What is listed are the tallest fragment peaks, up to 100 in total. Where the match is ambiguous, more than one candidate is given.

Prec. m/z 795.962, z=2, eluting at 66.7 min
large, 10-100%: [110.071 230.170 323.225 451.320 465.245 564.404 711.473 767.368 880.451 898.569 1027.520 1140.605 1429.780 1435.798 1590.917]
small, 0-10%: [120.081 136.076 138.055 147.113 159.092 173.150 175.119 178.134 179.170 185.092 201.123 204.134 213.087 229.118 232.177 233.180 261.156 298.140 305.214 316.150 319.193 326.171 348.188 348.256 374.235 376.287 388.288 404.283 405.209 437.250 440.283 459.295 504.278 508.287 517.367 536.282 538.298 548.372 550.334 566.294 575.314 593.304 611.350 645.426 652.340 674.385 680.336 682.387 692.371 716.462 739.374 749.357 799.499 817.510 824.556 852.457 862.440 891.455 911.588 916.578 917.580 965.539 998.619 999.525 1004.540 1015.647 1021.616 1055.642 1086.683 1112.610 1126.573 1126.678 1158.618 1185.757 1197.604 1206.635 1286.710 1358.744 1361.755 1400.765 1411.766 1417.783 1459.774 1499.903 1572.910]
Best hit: (tmtpro)-C(cam)AGSSLFLK(tmtpro) - very strong
Modified residues: a TMTpro tag on the N-terminus, carbamidomethylation on C1 and a TMTpro tag on K9
Elemental formula: C59[13C]14H121N13[15N]4O19S
Calculated mass: 1589.9096 Da
Neutral mass: 1589.909 Da
Order taken from the database: none
Peak labels: 1590.917 is parent; 451.320 is y1; 1027.520 is b7; 880.451 is b6; 1140.605 is b8; 711.473 is y3; 564.404 is y2; 767.368 is b5; 465.245 is b1; 305.214 is tag ion; 1126.678 is y8; 1055.642 is y7; 680.336 is b4; 911.588 is y5; 536.282 is b2; 824.556 is y4; 852.457 is a6; 999.525 is a7; 862.440 is b6-H2O; 120.081 is imm. F; 593.304 is b3; 998.619 is y6; 749.357 is b5-H2O; 437.250 is a1; 739.374 is a5; 508.287 is a2; 1112.610 is a8; 652.340 is a4

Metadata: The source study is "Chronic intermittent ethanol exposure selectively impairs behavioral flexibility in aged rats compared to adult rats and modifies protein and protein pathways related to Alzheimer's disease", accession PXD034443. Source species: Rattus norvegicus. Hippocampus homogenized in 8 M urea/HEPES by sonication, reduced with TCEP, alkylated with iodoacetamide, trypsin digested; TMTpro labelled, fractionated, phosphopeptides enriched for phospho runs; analysed on Q Exactive HF. Experimental condition: material: hippocampus; time: young adult (8 weeks old at start); tmt mix: ethanol gavage and water gavage rats; fraction: 17. Proteolytic enzyme: trypsin. Recorded on Q Exactive HF.